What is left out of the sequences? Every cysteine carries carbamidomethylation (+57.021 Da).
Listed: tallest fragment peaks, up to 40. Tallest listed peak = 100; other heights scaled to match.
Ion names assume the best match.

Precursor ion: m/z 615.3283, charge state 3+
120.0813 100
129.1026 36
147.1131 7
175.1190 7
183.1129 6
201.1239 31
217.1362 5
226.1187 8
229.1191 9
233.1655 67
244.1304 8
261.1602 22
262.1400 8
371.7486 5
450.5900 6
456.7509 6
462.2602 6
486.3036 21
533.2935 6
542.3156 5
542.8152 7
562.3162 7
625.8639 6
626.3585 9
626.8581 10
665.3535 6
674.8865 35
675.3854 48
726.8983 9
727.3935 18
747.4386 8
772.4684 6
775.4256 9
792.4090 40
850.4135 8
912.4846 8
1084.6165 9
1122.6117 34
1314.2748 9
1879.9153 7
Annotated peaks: 120.0813 immonium F, 233.1655 a2, 792.4090 y14^2+, 129.1026 y1-H2O, 1122.6117 y10, 201.1239 internal-SL, 261.1602 b2, 726.8983 y13^2+, 775.4256 y7, 229.1191 internal-LD, 262.1400 y2, 244.1304 y2-H2O, 912.4846 y8, 147.1131 y1, 462.2602 y4, 625.8639 y11^2+, 183.1129 internal-SL-H2O, 456.7509 y8^2+, 533.2935 y5
Match: FLMSDKPLHLEASLDK
Reliability: 0.99
Molecular formula: C83H134N20O25S; Calculated monoisotopic mass: 1842.9550 Da; From protein: Beta-arrestin-1 (ARRB1, P49407); Organism: Homo sapiens; Measured neutral mass: 1842.963 Da; Order not shown by the fragments: F1-L2, S4-D5, P7-L8, L10-E11, S13-L14

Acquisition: The sample analysed here came from Homo sapiens. The data were collected using HCD fragmentation.